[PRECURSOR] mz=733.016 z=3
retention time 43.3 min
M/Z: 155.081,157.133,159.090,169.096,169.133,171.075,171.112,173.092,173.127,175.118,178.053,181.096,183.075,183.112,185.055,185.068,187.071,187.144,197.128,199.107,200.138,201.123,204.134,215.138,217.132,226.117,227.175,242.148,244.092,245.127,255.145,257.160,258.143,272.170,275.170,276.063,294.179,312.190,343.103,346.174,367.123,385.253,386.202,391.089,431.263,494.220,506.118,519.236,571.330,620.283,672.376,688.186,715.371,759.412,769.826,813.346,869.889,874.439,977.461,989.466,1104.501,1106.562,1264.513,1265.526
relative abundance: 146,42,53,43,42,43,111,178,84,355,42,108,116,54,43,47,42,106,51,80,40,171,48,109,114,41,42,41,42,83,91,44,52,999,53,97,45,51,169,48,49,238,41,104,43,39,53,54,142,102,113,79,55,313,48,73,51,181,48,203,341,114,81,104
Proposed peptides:
  FPTLLSGSDDM(+15.99)QEKIDEQK - probable
Modified residues: oxidation on M11 | Molecular formula: C93H149N23O36S | Share of listed intensity explained: 10% | Bond coverage: 7 of 18 | Protein match: Ribosomal protein (PTTT1_LOCUS25626, A0A8J9X2Z5) | Neutral mass: 2196.026 Da
Ions assigned:
- 275.170: y2
- 519.236: y4
- 769.826: y13++
- 813.346: y14++
- 869.889: y15++
- 245.127: b2
- 346.174: b3
- 257.160: y2-H2O
- 258.143: y2-NH3
- 386.202: y3-H2O
- 217.132: a2

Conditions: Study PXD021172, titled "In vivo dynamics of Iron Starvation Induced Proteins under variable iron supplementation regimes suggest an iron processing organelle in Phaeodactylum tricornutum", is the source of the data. Sample organism: Phaeodactylum tricornutum. Recorded for this sample: material: cells. Enzyme used for proteolysis: trypsin. Mass spectrometer: Q Exactive Plus.